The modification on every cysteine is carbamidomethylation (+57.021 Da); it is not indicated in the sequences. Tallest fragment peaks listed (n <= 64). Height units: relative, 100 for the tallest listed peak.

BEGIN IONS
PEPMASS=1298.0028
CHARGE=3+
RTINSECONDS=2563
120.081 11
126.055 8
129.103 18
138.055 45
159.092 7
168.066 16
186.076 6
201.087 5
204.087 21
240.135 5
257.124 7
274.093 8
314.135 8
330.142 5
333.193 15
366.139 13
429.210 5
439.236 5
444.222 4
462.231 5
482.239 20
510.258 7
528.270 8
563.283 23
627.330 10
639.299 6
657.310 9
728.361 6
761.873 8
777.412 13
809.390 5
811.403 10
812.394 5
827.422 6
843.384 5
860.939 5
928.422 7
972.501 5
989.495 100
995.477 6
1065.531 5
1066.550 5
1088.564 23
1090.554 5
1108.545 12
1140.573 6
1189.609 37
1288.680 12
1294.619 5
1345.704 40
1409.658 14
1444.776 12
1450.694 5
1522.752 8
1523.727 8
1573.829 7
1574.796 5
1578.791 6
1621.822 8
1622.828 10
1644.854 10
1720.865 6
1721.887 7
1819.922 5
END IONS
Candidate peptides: no reliable match

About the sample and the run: Sample source (organism): Homo sapiens. Conditions of this sample: material: serum; clinical group: HLA-conferred type 1 diabetes risk. Cleavage enzyme: trypsin. The peptide ions were fragmented by HCD; the mass spectrometer was Q Exactive HF.